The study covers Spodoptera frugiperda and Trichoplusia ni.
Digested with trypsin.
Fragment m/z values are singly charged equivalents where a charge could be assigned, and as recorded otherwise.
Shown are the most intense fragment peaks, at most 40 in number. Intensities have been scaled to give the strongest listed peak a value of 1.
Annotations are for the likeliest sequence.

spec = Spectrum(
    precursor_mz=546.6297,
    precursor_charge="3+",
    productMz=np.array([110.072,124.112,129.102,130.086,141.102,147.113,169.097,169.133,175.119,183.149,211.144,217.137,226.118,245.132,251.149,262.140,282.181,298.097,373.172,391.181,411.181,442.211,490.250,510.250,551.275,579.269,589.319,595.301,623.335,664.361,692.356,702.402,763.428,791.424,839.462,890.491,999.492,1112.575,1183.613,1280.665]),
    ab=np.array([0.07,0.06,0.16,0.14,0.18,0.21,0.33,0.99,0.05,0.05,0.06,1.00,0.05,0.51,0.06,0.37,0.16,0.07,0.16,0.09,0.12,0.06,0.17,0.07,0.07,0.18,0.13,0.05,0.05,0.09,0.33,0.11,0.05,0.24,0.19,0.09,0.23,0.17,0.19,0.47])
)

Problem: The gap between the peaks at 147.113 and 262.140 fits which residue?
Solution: Here the gap is 115.027, a match for aspartate (D) with its residue mass of 115.027.

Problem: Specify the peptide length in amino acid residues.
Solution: The peptide is 14 residues long.

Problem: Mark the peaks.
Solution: 147.113 [y1 +K]; 262.140 [y2 +D]; 391.181 [y3 +E]; 490.250 [y4 +V]; 589.319 [y5 +V]; 702.402 [y6 +L]; 839.462 [y7 +H]; 999.492 [y8 +C(cam)]; 1112.575 [y9 +L]; 1183.613 [y10 +A]; 1280.665 [y11 +P]; 245.132 [b2 +LM]; 129.102 [y1-H2O]; 130.086 [y1-NH3]; 373.172 [y3-H2O]; 217.137 [a2]; 141.102 [int. PA-CO]; 169.097 [int. PA]; 183.149 [int. LP-CO]; 211.144 [int. LP]; 251.149 [int. HL]; 282.181 [int. LPA]; 298.097 [int. C(cam)H]; 411.181 [int. LC(cam)H]; 442.211 [int. PALC(cam)]; 510.250 [int. C(cam)HLV]; 579.269 [int. PALC(cam)H]; 692.356 [int. PALC(cam)HL]; 110.072 [imm. H]

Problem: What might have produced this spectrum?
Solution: LMLPALC(cam)HLVVEDK
How sure: confident

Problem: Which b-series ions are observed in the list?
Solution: b2.

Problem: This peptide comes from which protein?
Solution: Neurochondrin homolog (LOC118275878, A0A2H1V7M8, Spodoptera frugiperda), residues 453 to 466; number of other genes with the same peptide: 1.